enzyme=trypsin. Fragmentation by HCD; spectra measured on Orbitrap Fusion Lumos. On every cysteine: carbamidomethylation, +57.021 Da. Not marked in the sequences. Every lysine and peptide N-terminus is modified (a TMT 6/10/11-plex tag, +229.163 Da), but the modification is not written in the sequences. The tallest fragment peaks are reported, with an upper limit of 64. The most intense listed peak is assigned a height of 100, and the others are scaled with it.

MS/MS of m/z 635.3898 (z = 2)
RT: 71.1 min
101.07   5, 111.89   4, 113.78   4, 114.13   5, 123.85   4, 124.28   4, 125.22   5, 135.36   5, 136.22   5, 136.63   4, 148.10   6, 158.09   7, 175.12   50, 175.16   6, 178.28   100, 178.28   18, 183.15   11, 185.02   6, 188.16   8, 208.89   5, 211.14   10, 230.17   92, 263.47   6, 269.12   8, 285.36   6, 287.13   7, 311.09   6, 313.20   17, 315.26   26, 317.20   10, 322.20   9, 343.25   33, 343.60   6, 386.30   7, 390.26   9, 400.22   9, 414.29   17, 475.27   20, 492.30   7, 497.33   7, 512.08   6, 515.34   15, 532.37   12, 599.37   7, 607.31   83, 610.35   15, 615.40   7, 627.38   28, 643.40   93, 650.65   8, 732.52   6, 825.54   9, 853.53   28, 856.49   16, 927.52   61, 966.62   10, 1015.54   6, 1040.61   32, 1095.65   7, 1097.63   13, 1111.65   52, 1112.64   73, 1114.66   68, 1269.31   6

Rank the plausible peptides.
#1 LATQPLLER - secure

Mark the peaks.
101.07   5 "Imm-Q", 111.89   4 "?", 113.78   4 "?", 114.13   5 "?", 123.85   4 "?", 124.28   4 "?", 125.22   5 "?", 135.36   5 "?", 136.22   5 "?", 136.63   4 "?", 148.10   6 "?", 158.09   7 "y1-NH3", 175.12   50 "y1", 175.16   6 "?", 178.28   100 "?", 178.28   18 "?", 183.15   11 "?", 185.02   6 "?", 188.16   8 "?", 208.89   5 "?", 211.14   10 "?", 230.17   92 "cleaved tag", 263.47   6 "?", 269.12   8 "?", 285.36   6 "?", 287.13   7 "y2-NH3", 311.09   6 "?", 313.20   17 "?", 315.26   26 "a1", 317.20   10 "?", 322.20   9 "?", 343.25   33 "b1", 343.60   6 "?", 386.30   7 "a2", 390.26   9 "?", 400.22   9 "y3-NH3", 414.29   17 "b2", 475.27   20 "?", 492.30   7 "?", 497.33   7 "b3-H2O", 512.08   6 "?", 515.34   15 "b3", 532.37   12 "?", 599.37   7 "?", 607.31   83 "?", 610.35   15 "y5-NH3", 615.40   7 "a4", 627.38   28 "y5", 643.40   93 "b4", 650.65   8 "?", 732.52   6 "?", 825.54   9 "a6", 853.53   28 "b6", 856.49   16 "y7", 927.52   61 "y8", 966.62   10 "b7", 1015.54   6 "?", 1040.61   32 "?", 1095.65   7 "b8", 1097.63   13 "?", 1111.65   52 "?", 1112.64   73 "?", 1114.66   68 "?", 1269.31   6 "?"

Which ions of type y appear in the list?
y1, y5, y7 and y8.

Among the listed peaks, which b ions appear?
b1, b2, b3, b4, b6, b7 and b8.

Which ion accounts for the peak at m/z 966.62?
The peak at m/z 966.62 comes from b7, that is, the first 7 residues (LATQPLL), charge 1+.

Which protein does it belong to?
Apolipoprotein E (APOE, P18649, Canis lupus), residues 222 to 230 (not unique: other genes encoding it, 4).